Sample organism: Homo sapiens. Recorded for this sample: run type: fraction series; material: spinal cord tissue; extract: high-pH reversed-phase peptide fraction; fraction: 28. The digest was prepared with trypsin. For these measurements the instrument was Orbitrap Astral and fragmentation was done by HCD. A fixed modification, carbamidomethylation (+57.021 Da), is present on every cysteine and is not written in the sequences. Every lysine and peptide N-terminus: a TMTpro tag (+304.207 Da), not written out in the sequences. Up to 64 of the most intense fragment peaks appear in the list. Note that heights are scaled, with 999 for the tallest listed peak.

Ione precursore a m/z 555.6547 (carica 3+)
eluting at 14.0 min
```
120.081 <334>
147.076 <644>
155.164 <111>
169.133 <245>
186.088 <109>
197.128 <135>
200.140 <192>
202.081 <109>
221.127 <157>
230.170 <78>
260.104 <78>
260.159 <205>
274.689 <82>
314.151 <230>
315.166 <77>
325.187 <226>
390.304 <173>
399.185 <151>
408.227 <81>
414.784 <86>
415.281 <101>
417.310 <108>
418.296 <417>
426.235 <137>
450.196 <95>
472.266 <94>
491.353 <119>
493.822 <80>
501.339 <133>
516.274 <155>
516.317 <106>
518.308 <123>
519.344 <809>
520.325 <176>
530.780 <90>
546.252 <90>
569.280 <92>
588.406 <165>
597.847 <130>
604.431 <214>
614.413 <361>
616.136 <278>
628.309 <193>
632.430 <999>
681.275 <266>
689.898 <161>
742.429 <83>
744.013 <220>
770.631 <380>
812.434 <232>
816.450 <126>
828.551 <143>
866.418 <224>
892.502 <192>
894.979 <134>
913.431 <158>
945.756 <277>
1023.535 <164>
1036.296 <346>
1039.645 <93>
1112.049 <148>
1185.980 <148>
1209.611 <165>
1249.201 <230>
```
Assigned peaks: 147.076 = y1; 260.159 = y2; 418.296 = b1; 519.344 = b2; 632.430 = b3; 828.551 = b5; 501.339 = b2-H2O; 614.413 = b3-H2O; 1039.645 = b7-H2O; 390.304 = a1; 491.353 = a2; 604.431 = a3; 315.166 = int(SNL); 325.187 = int(PVQ); 426.235 = int(PVQT); 450.196 = int(TFSN); 120.081 = Imm-F
Peptide candidates:
* ITIPVQTFSNLQ: almost certain, 99%
PTMs: only the fixed ones
Calculated mass: 1663.9470 Da
Mass error: -2.8 ppm
Explained intensity: 41%
Cleavages seen: 6 of 11
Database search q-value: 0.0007
Protein match: Glial fibrillary acidic protein (GFAP, P14136)
Position in protein: 377-388
Termini: one end was not made by the enzyme